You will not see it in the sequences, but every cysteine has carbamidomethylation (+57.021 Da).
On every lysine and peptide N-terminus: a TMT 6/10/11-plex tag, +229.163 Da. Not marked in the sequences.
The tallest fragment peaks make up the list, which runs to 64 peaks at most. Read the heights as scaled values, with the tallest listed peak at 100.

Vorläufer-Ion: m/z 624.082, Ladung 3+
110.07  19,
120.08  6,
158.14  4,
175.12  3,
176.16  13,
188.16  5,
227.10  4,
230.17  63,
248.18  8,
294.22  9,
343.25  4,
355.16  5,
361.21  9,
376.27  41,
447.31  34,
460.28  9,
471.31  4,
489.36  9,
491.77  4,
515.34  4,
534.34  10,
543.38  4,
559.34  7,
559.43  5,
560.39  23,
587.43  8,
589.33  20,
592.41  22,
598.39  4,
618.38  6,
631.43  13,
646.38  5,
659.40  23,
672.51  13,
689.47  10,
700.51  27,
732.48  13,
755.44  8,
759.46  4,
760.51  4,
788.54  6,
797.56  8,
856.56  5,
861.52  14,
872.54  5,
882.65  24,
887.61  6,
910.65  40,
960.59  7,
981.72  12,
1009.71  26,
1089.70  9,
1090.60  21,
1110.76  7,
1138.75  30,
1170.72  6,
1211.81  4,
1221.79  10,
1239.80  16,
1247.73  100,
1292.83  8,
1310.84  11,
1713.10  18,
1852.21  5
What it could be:
* KLPLVETALAK (prob. 0.99)
Modified residues: only the fixed ones
Elemental formula: C79[13C]12H159N16[15N]3O21
Monoisotopic mass: 1869.2272 Da
Matched intensity: 53%
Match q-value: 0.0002
Neutral mass: 1869.224 Da
Order not shown by the fragments: none
Matched peaks: 230.17 (intact tag), 376.27 (y1), 910.65 (b4), 447.31 (y2), 1138.75 (b6), 700.51 (b2), 1009.71 (b5), 882.65 (a4), 560.39 (y3), 1239.80 (b7), 861.52 (y6), 672.51 (a2), 732.48 (y5), 631.43 (y4), 981.72 (a5), 1310.84 (b8), 1221.79 (b7-18), 294.22 (b1^2), 797.56 (b3), 1292.83 (b8-18), 587.43 (b1), 1110.76 (a6), 960.59 (y7), 1170.72 (y9), 559.43 (a1), 1211.81 (a7)

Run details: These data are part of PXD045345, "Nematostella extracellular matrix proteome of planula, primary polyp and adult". The sample was taken from Nematostella vectensis. Sample conditions: material: decellularized mesoglea (extracellular matrix). Proteins were proteolysed with trypsin. The experiment used Q Exactive as its mass spectrometer.